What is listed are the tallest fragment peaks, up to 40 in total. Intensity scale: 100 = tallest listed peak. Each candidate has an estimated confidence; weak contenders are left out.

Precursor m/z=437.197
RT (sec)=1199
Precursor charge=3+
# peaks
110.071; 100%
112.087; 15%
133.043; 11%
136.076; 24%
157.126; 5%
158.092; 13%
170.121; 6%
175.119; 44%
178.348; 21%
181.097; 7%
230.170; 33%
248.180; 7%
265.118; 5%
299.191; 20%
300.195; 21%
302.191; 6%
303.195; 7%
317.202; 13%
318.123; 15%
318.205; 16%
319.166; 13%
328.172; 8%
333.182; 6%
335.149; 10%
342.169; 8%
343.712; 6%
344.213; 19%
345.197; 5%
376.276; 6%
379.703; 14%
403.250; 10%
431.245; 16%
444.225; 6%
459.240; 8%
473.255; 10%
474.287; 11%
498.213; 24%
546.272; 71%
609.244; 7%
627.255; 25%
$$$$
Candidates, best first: {"(tmt)-NSDHEYC(cam)R": "99%"}
Modified residues: a TMT 6/10/11-plex tag on the N-terminus and carbamidomethylation on C7
Calculated mass: 1308.5720 Da
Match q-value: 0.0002
Protein match: Sentrin-specific protease 5 (SENP5, Q96HI0)
Protein's organism: Homo sapiens
Observed mass: 1308.569 Da
Order not fixed by the main ion series: none
What each peak is: 110.071 is Imm-H; 546.272 is b3; 175.119 is y1; 230.170 is tag ion; 627.255 is y4; 136.076 is Imm-Y; 498.213 is y3; 344.213 is b1; 431.245 is b2; 112.087 is Imm-R-NH3; 318.123 is y2-NH3; 158.092 is y1-NH3; 133.043 is Imm-C(cam); 335.149 is y2; 403.250 is a2; 342.169 is b4²⁺; 609.244 is y4-H2O

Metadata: Species in the dataset: Homo sapiens and Mus musculus. Sample conditions: material: patient-derived xenograft tumor; clinical group: ER-positive breast cancer; fraction: 05. The proteins underwent trypsin digestion. Instrument: LTQ Orbitrap, HCD.